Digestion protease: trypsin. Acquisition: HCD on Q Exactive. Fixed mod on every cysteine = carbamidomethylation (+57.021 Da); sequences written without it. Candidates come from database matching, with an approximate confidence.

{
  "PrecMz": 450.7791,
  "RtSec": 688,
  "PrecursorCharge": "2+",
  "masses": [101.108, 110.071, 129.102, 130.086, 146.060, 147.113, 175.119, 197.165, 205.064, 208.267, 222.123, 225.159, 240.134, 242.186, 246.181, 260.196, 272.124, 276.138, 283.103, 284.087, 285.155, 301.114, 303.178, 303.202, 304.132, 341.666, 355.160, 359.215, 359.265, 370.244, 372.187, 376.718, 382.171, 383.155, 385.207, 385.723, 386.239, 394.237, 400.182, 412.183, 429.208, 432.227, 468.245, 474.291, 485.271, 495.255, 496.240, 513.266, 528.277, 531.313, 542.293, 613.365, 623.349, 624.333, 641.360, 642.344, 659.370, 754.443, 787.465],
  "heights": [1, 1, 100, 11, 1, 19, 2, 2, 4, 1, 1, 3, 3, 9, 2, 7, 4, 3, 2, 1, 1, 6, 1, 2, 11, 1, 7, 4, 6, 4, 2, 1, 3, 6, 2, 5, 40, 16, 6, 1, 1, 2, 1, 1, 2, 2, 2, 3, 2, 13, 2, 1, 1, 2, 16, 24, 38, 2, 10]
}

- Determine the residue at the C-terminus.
  It is lysine (K).

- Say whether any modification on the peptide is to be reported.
  No reportable modification.

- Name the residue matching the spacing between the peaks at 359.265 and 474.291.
  gap=115.026; residue=aspartate (D); residue mass=115.027

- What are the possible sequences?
  LKQGDVLK (0.99)

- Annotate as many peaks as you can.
  101.11 (imm. K) | 129.10 (y1-H2O) | 130.09 (y1-NH3) | 147.11 (y1) | 225.16 (b2-NH3) | 242.19 (b2) | 260.20 (y2) | 272.12 (int. GDV) | 301.11 (int. QGD) | 359.27 (y3) | 370.24 (b3) | 385.21 (int. GDVL) | 385.72 (y7-NH3 2+) | 394.24 (y7 2+) | 400.18 (int. QGDV) | 429.21 (int. KQGD) | 474.29 (y4) | 531.31 (y5) | 542.29 (b5) | 613.37 (a6) | 623.35 (b6-H2O) | 624.33 (b6-NH3) | 641.36 (b6) | 642.34 (y6-NH3) | 659.37 (y6) | 754.44 (b7) | 787.47 (y7)

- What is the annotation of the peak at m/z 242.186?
  The signal at m/z 242.186 is annotated b2: the first 2 residues (LK), charge 1+.

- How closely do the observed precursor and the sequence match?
  theoretical_mz=450.7793; error=-0.4 ppm.

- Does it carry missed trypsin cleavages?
  1 skipped, after K2.

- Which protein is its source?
  Coiled-coil domain-containing protein 141 (CCDC141, Q6ZP82), residues 1118 to 1125.